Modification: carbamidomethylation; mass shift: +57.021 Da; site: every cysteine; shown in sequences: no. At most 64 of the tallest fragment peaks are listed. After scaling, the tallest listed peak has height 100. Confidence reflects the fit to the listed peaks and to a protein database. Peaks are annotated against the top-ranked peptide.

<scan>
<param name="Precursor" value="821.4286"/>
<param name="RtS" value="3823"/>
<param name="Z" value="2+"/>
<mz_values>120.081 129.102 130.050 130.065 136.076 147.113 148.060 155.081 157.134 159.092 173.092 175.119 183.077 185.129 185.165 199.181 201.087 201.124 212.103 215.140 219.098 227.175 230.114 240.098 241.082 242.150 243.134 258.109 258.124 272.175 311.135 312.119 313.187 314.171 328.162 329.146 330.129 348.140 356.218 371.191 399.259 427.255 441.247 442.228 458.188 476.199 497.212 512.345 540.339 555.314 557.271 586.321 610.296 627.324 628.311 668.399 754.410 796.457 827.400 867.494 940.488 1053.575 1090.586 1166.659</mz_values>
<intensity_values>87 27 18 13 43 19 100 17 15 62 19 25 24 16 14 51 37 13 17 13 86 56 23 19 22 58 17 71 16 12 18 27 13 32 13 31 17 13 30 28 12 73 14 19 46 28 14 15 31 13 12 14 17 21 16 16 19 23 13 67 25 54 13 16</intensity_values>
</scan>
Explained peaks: y(1)-H2O = 130.050, y(1) = 148.060, internal-AI-CO = 157.134, imm W = 159.092, internal-AI = 185.129, a(2) = 199.181, y(2)-H2O = 201.087, internal-LE-CO = 215.140, y(2) = 219.098, b(2) = 227.175, internal-QE-CO = 230.114, internal-QE-H2O = 240.098, internal-IQ = 242.150, internal-LE = 243.134, internal-QE = 258.109, internal-AW = 258.124, internal-QEA-H2O = 311.135, internal-AIQ = 313.187, internal-LEA = 314.171, internal-QQA = 328.162, internal-QEA = 329.146, y(3)-H2O = 330.129, y(3) = 348.140, b(3) = 356.218, internal-IQE = 371.191, a(4) = 399.259, b(4) = 427.255, internal-AIQQ = 441.247, internal-EAIQ = 442.228, y(4)-H2O = 458.188, y(4) = 476.199, a(5) = 512.345, b(5) = 540.339, internal-WIQE = 557.271, b(6) = 668.399, b(7) = 796.457, b(8) = 867.494, b(9) = 1053.575, b(10) = 1166.659
What it could be: {"ILEAIQQAWIQEAE": "very strong, 99%"}
Mods: none
Calculated monoisotopic mass: 1640.8410 Da
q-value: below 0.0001
Stretches of unproven order: none

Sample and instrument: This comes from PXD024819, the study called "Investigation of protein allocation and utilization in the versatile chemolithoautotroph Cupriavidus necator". The sample derives from Cupriavidus necator H16. Sample details: strain: H16 (DSM 428); genome: GCA_000009285.2; material: whole cells; setting: chemostat steady state; medium: minimal medium, ammonium limitation (fructose carbon source); dilution rate: 0.20 per hour. For digestion, trypsin was used. Spectra were recorded on Q Exactive HF using HCD fragmentation.